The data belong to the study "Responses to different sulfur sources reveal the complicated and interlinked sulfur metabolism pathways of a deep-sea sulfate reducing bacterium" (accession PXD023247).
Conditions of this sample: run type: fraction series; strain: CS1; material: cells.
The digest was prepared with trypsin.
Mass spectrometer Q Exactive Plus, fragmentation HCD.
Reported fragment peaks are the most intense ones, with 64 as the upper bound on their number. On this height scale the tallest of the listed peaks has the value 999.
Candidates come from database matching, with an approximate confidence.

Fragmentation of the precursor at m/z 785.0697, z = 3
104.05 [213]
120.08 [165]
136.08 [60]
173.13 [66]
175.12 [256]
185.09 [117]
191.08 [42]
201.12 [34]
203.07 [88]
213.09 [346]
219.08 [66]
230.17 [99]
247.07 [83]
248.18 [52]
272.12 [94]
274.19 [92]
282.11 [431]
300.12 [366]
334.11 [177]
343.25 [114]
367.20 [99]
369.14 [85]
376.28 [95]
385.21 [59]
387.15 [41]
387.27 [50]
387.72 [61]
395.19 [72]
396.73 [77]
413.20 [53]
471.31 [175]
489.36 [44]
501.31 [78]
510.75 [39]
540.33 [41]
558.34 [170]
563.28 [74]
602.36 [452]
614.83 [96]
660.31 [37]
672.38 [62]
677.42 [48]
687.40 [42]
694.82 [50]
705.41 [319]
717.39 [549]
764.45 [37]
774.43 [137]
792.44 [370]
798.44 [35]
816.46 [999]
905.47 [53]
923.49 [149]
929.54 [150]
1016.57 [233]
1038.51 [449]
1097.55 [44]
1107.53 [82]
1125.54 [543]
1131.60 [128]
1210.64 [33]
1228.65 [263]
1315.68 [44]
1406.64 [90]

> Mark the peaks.
816.46: y7
717.39: y6
1125.54: b8
602.36: y5
1038.51: b7
282.11: internal DSP-H2O
792.44: b5
300.12: internal DSP
213.09: internal PD
705.41: b4
1228.65: y11
175.12: y1
1016.57: y9
104.05: immonium M
334.11: internal SMD
471.31: b2
558.34: b3
120.08: immonium F
929.54: y8
923.49: b6
774.43: b5-H2O
1131.60: y10
185.09: internal SP
343.25: b1
230.17: tag ion
614.83: y11 2+
274.19: y2
1406.64: b11-H2O
203.07: internal DS
247.07: internal MD
1107.53: b8-H2O
501.31: y4
219.08: internal SM
173.13: internal SI-CO
905.47: b6-H2O
413.20: internal PDSI
387.27: y3
677.42: a4
1097.55: a8
1315.68: y12
191.08: internal SM-CO
687.40: b4-H2O
387.15: internal SPDS
540.33: b3-H2O
764.45: a5
798.44: y7-H2O
201.12: internal SI
1210.64: y11-H2O

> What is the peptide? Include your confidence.
[+229.1629]-LQSFSMDSPDSIVDTNLVR, confident, 99%

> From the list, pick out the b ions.
b1, b2, b3, b4, b5, b6, b7 and b8.

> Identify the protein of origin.
CBM11 domain-containing protein (E8L03_17885, A0ABX6NKD5), residues 37 to 55.

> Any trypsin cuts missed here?
No site was missed.

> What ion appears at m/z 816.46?
Ion: y7. m/z: 816.46. Corresponds to the last 7 residues (VDTNLVR), charge 1+.